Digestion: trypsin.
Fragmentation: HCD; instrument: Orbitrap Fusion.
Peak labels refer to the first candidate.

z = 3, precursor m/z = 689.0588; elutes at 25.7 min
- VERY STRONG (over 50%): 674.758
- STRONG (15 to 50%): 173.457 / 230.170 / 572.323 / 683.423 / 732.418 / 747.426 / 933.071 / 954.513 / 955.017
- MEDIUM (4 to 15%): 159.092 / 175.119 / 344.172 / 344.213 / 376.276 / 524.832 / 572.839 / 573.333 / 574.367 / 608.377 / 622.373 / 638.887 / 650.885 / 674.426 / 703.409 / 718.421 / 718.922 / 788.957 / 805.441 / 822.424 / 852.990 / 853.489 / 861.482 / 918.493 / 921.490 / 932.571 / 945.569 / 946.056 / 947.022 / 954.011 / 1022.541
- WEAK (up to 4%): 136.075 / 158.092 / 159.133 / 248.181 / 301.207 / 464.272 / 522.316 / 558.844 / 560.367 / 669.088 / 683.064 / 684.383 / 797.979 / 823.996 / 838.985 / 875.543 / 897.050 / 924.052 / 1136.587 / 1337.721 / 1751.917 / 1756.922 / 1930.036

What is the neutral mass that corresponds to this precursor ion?
Mass (neutral) 2064.155 Da, computed as (m/z − 1.00728) × 3.

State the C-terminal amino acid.
Arginine [R].

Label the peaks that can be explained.
mz,ion
175.119,y1 +R
822.424,y6
921.490,y7 +V
1022.541,y8 +T
1136.587,y9 +N
747.426,y10 2+ +K(tmt)
861.482,y12 2+ +LD
344.213,b1 +(tmt)-N
572.323,b3 +LD
522.316,b5 2+ +K(tmt)N
572.839,b6 2+ +T
622.373,b7 2+ +V
650.885,b8 2+ +G
732.418,b9 2+ +Y
788.957,b10 2+ +L
852.990,b11 2+ +Q
158.092,y1-NH3
344.172,y2-NH3
136.075,imm(Y)
159.092,imm(W)
230.170,intact tag
853.489,b11 2+ isotope

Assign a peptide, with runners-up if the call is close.
(tmt)-NLDK(tmt)NTVGYLQWR
Confidence: 0.99
Next best: none in contention